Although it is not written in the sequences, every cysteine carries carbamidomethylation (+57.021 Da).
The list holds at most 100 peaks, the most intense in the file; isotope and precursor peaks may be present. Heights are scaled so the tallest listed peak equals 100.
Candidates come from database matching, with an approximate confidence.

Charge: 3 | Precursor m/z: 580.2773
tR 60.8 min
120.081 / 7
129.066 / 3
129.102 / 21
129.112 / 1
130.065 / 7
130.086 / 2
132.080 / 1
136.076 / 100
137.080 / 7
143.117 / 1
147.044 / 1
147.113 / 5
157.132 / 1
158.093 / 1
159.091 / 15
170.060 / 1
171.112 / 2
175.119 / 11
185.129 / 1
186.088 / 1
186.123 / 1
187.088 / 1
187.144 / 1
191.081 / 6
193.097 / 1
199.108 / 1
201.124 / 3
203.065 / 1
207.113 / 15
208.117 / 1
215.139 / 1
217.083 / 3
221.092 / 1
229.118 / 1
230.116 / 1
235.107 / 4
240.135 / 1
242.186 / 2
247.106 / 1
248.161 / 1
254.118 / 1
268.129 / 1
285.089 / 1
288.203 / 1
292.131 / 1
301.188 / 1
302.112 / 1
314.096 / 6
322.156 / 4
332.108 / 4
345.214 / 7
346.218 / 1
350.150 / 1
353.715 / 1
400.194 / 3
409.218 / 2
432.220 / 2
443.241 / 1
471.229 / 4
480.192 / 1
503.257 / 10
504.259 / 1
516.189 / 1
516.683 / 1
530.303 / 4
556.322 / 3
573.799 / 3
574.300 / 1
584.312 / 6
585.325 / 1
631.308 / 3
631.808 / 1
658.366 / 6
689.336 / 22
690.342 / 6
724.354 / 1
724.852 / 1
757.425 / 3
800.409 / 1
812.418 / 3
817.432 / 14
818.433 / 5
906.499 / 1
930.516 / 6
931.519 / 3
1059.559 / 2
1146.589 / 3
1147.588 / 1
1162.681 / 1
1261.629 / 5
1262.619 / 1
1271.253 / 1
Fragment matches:
* 175.12 = y1 +R
* 432.22 = y3 +QE
* 503.26 = y4 +A
* 689.34 = y5 +W
* 817.43 = y6 +K
* 409.22 = y6(2+)
* 930.52 = y7 +I
* 1059.56 = y8 +E
* 1146.59 = y9 +S
* 573.80 = y9(2+)
* 631.31 = y10(2+) +D
* 724.35 = y11(2+) +W
* 129.07 = b2 +GA
* 292.13 = b3 +Y
* 158.09 = y1-NH3
* 800.41 = y6-NH3
* 203.07 = internal-DS
* 207.11 = internal-AY-CO
* 217.08 = internal-SE
* 235.11 = internal-AY
* 242.19 = internal-IK
* 302.11 = internal-WD
* 314.10 = internal-DSE-H2O
* 322.16 = internal-YW-CO
* 332.11 = internal-DSE
* 350.15 = internal-YW
* 129.11 = R immonium
* 136.08 = Y immonium
* 159.09 = W immonium
* 137.08 = Y immonium isotope
* 208.12 = internal-AY-CO isotope
* 504.26 = y4 isotope
* 574.30 = y9(2+) isotope
* 631.81 = y10(2+) isotope
* 690.34 = y5 isotope
* 724.85 = y11(2+) isotope
* 818.43 = y6 isotope
* 931.52 = y7 isotope
* 1147.59 = y9 isotope
Peptide: GAYWDSEIKWAQER
Est. probability: 99%
Alternative assignments: none
Theoretical neutral mass: 1737.8111 Da
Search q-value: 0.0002
Neutral mass: 1737.810 Da
Residues the ladder does not order: G1-A2, Q12-E13

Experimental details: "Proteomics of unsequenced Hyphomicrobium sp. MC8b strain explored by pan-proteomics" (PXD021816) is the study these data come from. Sample origin: Hyphomicrobium sp. MC8b. Recorded for this sample: strain: MC8b; material: cells; medium: mineral minimal medium; time: exponential phase; genome: PRJEB40967. The digest was prepared with trypsin. Analysis was carried out on Q Exactive HF.